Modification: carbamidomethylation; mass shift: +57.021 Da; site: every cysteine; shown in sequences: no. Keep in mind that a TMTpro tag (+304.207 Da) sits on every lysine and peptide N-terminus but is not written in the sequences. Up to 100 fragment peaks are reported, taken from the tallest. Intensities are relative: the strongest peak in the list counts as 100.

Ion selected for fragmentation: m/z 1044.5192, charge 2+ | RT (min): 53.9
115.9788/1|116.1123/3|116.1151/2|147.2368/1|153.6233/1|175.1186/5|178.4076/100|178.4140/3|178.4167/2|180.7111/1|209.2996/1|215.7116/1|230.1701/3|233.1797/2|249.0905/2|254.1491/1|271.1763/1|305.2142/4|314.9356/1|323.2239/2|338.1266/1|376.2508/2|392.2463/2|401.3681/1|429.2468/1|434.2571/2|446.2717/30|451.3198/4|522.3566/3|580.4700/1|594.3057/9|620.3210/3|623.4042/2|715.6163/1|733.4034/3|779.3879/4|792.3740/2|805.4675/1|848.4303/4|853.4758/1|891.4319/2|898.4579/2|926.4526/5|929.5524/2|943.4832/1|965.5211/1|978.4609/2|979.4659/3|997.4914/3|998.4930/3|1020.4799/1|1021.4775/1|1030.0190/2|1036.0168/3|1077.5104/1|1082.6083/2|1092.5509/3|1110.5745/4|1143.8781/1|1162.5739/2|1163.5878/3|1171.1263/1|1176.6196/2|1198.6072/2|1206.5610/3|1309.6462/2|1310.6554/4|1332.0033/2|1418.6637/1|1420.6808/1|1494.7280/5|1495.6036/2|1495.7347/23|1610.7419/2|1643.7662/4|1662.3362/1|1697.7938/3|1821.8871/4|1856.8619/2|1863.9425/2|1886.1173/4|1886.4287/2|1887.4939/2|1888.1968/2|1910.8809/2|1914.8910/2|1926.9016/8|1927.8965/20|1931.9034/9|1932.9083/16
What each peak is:
- y1+, 175.1186
- y4+, 446.2717
- y8+, 891.4319
- y9+, 978.4609
- y11+, 1162.5739
- y12+, 1309.6462
- y14+, 1494.7280
- b1+, 392.2463
- b3+, 594.3057
- b5+, 779.3879
- b6+, 926.4526
- b7+, 997.4914
- b8+, 1110.5745
- y2-NH3+, 271.1763
- y4-NH3+, 429.2468
- y13-NH3+, 1420.6808
- a6+, 898.4579
- intact tag, 305.2142
- b7+ 13C, 998.4930
Call: SSDGQFALSGSWDGTLR, very high, 99%
Formula: C84[13C]7H139N23[15N]2O31; Theoretical neutral mass: 2087.0244 Da; Error: -0.3 ppm; Explained intensity: 22%; Source protein: Small ribosomal subunit protein RACK1 (RACK1, P63244); Location: 72-88; Organism: Homo sapiens; Precursor neutral mass: 2087.024 Da; Termini: one end was not made by the enzyme; Residues whose order the peaks leave open: S2-D3, G4-Q5, G10-D13, G14-L16

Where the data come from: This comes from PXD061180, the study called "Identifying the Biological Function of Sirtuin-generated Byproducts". Sample species: Homo sapiens. Recorded for this sample: strain: HCT116; material: cell lysate; extract: soluble fraction after 48-58 °C heat gradient; multiplexed treatments: water control, O-acetyl-ADP-ribose, ADP-ribose, nicotinamide, NAD, AMP (1 mM each). Peptides were generated by digestion with trypsin. These are HCD spectra acquired on Orbitrap Fusion Lumos.